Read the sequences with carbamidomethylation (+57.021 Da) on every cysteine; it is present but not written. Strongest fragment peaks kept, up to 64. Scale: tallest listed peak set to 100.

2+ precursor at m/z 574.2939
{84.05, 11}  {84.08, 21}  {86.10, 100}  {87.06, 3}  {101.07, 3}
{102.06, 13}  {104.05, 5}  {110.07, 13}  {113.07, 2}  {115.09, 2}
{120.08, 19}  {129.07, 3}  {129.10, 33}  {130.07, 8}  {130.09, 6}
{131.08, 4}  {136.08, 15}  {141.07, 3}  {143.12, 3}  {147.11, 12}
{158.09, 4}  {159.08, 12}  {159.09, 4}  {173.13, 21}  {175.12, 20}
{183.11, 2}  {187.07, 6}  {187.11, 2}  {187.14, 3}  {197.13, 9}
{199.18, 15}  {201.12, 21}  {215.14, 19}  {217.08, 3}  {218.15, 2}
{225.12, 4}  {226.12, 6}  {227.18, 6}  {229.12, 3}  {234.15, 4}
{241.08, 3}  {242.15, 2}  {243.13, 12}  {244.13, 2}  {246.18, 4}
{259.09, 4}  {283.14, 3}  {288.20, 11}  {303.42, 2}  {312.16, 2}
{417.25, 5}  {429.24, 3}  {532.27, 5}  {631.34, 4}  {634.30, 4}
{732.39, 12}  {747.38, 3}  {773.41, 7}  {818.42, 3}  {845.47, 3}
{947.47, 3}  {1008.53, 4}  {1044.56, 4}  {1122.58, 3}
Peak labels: 175.12 (y1+), 634.30 (y5+), 747.38 (y6+), 818.42 (y7+), 201.12 (b2+), 158.09 (y1-NH3+), 183.11 (b2-H2O+), 312.16 (b3-H2O+), 173.13 (a2+), 84.05 (E-H2O immonium), 86.10 (L/I immonium), 101.07 (Q immonium), 102.06 (E immonium), 104.05 (M immonium)
Proposed sequence: SLEAIAEQMR
How sure: almost certain
Elemental formula: C47H82N14O17S
Calculated monoisotopic mass: 1146.5703 Da
Precursor mass error: +2.6 ppm
Explained intensity: 38%
Protein's organism: Felis catus
Neutral mass: 1146.573 Da
Probable co-eluting peptide: ILAGDKNYITVDELR [z=3] - 227.18 (b2+), 288.20 (y2+), 532.27 (y4+), 631.34 (y5+), 732.39 (y6+), 845.47 (y7+), 1008.53 (y8+), 1122.58 (y9+)

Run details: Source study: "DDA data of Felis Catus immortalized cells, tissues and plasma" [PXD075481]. The sample comes from Felis catus. Protease used: trypsin. Instrument = Q Exactive HF; fragmentation = HCD.